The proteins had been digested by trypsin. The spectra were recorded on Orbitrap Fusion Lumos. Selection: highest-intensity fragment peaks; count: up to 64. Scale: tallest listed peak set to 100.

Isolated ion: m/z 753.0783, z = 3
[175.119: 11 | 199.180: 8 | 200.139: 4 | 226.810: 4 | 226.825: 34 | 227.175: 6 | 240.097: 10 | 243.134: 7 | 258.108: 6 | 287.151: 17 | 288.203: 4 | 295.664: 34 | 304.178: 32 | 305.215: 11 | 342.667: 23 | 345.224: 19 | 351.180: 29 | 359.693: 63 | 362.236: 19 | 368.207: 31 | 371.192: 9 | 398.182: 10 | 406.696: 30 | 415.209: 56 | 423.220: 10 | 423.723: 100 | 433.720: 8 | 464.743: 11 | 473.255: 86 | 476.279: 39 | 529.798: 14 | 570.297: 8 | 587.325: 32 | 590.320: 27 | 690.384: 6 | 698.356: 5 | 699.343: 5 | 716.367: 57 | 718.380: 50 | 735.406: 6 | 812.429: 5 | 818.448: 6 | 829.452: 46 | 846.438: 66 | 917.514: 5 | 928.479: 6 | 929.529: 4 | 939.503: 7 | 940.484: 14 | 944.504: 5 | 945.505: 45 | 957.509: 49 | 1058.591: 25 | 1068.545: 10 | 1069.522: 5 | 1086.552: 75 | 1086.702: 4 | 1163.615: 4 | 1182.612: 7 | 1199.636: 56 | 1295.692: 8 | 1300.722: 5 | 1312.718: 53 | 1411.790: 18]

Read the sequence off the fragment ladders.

Given a precursor m/z of 753.0783 and a charge of 3+, the neutral mass equals 2256.213 Da.

y ions read from the C-terminal end; the starting point is water plus a proton (19.018):
y1 175.119: +156.101 = R
y2 288.203: +113.084 = L/I
y3 345.224: +57.021 = G
y5 587.325: +242.101 = a gap consistent with N + Q
y6 716.367: +129.042 = E
y7 829.452: +113.085 = L/I
y8 957.509: +128.057 = Q
y9 1086.552: +129.043 = E
y10 1199.636: +113.084 = L/I
y11 1312.718: +113.082 = L/I
y12 1411.790: +99.072 = V
Last y -> MH+ (whole peptide): 845.43 = a stretch of undetermined residues

b series, read from the N-terminus, starting from a proton (1.007):
b1 362.236: +361.229 = G with the terminal +304.21
b2 476.279: +114.043 = N
b3 590.320: +114.041 = N
b4 718.380: +128.060 = Q
b5 846.438: +128.058 = Q
b6 945.505: +99.067 = V
b7 1058.591: +113.086 = L/I
b9 1300.722: +242.131 = a gap consistent with E + L/I

Reading, N- to C-terminus: (tmtpro)-GNNQQVLLEQLE[242.101]GLR (unresolved stretches are given as masses). L stands for leucine or isoleucine, which have the same mass.

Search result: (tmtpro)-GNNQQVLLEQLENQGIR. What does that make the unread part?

NQ weighs 242.102, for the gap of 242.101.
Whole peptide: calculated 2256.215 Da, measured 2256.213.

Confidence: secure, 99%
Labelled peaks:
y1 175.12
int. LL-28 199.18
int. LL 227.18
int. EQ-18 240.10
int. LE 243.13
int. EQ 258.11
y2 288.20
intact tag 305.22
y3 345.22
b1 362.24
int. LEQ 371.19
b2 476.28
y5-17 570.30
y5 587.33
b3 590.32
a4 690.38
y6-18 698.36
y6-17 699.34
y6 716.37
b4 718.38
y7-17 812.43
a5 818.45
y7 829.45
b5 846.44
a6 917.51
b6-17 928.48
y8-18 939.50
y8-17 940.48
b6 945.51
y8 957.51
b7 1058.59
y9-18 1068.55
y9-17 1069.52
y9 1086.55
y10-17 1182.61
y10 1199.64
y11-17 1295.69
b9 1300.72
y11 1312.72
y12 1411.79